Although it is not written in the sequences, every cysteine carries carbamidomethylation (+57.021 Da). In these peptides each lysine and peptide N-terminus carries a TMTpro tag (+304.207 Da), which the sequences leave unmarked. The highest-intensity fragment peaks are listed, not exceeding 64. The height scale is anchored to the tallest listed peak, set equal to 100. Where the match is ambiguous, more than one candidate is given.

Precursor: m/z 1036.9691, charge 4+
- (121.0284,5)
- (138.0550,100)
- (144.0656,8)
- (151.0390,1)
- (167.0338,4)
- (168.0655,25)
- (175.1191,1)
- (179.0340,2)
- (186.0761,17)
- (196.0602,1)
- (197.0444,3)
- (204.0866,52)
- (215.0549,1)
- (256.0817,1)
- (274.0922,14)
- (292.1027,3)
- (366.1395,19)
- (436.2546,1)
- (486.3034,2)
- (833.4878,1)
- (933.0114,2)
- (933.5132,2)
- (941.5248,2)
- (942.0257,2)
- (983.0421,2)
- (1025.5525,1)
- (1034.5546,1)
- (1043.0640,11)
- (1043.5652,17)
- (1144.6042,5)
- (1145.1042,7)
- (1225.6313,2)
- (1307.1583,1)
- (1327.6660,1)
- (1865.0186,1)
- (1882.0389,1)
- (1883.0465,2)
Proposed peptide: MIENGSLSFLPTLR carrying about 2263 Da of N-glycan of unsettled composition
ID confidence: fairly high, 90%
Neutral mass: 4143.847 Da
Labelled peaks:
HexNAc fragment	138.06
HexNAc	204.09
HexNAc-2H2O	168.07
HexHexNAc	366.14
HexNAc-H2O	186.08
Y1^2 iso1	1043.57
NeuAc-H2O	274.09
Y1^2	1043.06
HexNAc fragment	144.07
Y2^2 iso1	1145.10
Y2^2	1144.60
NeuAc	292.10
Y0^2 iso1	942.03
y(4)	486.30
Y0 iso1	1883.05
Y0^2	941.52
Y3^2	1225.63
b(1)	436.25
y(1)	175.12
Y0	1882.04
y(7)	833.49

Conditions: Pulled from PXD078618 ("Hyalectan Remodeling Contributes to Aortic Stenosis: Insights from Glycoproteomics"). Taxonomy: Homo sapiens. Sample conditions: material: aortic valve leaflet; extract: guanidine HCl extract, glycopeptide enriched (HILIC-Z); multiplexed groups: control valve, noncalcified and calcified regions of diseased valve, pooled reference. The digesting enzyme was trypsin. Instrument: Orbitrap Ascend, HCD.